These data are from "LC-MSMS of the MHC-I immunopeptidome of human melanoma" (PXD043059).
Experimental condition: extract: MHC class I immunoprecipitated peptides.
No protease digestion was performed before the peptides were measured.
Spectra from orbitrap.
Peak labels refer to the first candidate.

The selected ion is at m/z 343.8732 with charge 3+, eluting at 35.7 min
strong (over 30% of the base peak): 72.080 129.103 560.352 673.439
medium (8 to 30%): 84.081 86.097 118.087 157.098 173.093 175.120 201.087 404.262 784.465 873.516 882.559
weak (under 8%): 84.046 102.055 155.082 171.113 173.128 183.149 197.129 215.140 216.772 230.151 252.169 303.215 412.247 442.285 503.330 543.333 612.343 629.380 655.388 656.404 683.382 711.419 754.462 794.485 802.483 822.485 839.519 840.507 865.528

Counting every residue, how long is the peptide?
10 residues in total.

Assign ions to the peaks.
72.080 = imm(V), 84.046 = imm(E-H2O), 84.081 = imm(K-NH3), 86.097 = imm(L/I), 102.055 = imm(E), 129.103 = a2, 157.098 = b2, 171.113 = int(VA), 173.093 = int(AE-CO), 175.120 = y1, 201.087 = int(AE), 230.151 = int(TK), 252.169 = y4(2+), 303.215 = y2, 404.262 = y3, 503.330 = y4, 543.333 = y5-NH3, 560.352 = y5, 656.404 = y6-NH3, 673.439 = y6, 784.465 = y7-H2O, 802.483 = y7, 873.516 = y8

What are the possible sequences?
GVAELGVTKR - near certain, 99%

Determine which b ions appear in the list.
b2.

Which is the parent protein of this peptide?
Protein FAM32A (FAM32A, Q9Y421), residues 16 to 25.

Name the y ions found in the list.
y1, y2, y3, y4, y5, y6, y7 and y8.

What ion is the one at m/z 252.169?
The m/z 252.169 peak is y4(2+), meaning the last 4 residues (VTKR), charge 2+.